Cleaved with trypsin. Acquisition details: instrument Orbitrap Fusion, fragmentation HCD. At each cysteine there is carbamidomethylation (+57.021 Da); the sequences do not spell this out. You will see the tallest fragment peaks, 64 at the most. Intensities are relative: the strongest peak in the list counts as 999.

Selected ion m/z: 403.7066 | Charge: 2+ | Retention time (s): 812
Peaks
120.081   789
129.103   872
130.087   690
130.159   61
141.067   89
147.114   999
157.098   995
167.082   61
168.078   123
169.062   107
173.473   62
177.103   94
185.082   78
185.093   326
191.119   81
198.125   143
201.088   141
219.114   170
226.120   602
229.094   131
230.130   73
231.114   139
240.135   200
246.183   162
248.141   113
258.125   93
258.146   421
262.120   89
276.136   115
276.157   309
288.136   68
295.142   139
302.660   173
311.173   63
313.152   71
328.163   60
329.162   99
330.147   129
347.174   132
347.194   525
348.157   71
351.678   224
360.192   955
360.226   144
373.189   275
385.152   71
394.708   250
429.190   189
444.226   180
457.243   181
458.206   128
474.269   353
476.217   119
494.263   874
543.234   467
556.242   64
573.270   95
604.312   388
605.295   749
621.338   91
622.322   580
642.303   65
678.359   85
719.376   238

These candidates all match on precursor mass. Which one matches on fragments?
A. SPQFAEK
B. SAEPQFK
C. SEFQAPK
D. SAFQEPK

A, that is, SPQFAEK.

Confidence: confident
Assignments: 120.081: imm(F); 129.103: y1-H2O; 130.087: y1-NH3; 147.114: y1; 157.098: a2; 167.082: b2-H2O; 185.093: b2; 191.119: internal FA-CO; 198.125: internal PQ-CO; 201.088: internal AE; 219.114: internal FA; 226.120: internal PQ; 248.141: internal QF-CO; 258.146: y2-H2O; 276.136: internal QF; 276.157: y2; 295.142: b3-H2O; 302.660: y5-H2O++; 313.152: b3; 330.147: internal FAE-H2O; 347.174: internal QFA; 347.194: y3; 348.157: internal FAE; 351.678: y6-NH3++; 360.192: y6++; 373.189: internal PQF; 444.226: internal PQFA; 476.217: internal QFAE; 494.263: y4; 573.270: internal PQFAE; 604.312: y5-H2O; 605.295: y5-NH3; 622.322: y5; 719.376: y6
Probable co-eluting peptide: QGFNNVK [z=2] - 246.183: y2; 360.226: y3; 474.269: y4; 621.338: y5; 678.359: y6